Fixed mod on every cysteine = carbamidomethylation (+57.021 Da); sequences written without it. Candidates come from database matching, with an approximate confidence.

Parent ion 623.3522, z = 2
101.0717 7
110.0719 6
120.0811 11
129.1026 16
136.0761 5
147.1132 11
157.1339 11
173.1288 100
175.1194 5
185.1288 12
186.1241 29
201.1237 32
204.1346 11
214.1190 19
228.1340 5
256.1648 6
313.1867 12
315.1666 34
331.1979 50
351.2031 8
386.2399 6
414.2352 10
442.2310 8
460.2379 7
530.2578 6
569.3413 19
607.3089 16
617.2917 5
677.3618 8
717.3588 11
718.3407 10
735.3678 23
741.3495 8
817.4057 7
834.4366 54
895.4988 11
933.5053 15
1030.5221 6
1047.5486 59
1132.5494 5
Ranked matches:
1. RLLADPTGAFGK, probability 85%
2. something unlisted, probability 15%
Chemical formula: C56H92N16O16 | Theoretical neutral mass: 1244.6877 Da | Precursor error: +1.7 ppm | Explained intensity: 18% | Bonds covered: 4 of 11 | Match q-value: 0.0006 | Taxon: Homo sapiens | Measured neutral mass: 1244.690 Da | Peptide ends: one end was not made by the enzyme
Annotation:
imm. F 120.0811
y1-H2O 129.1026
y1 147.1132
y2-H2O 186.1241
y2 204.1346
y3 351.2031
b5 569.3413
y7 677.3618
b9 895.4988

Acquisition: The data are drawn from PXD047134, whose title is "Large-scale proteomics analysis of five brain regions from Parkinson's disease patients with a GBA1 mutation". Organism of origin: Homo sapiens. Experimental condition: material: brain tissue; clinical group: idiopathic Parkinson's disease. Proteins were cut into peptides with trypsin. Spectra were acquired by HCD fragmentation; the instrument was Q Exactive HF.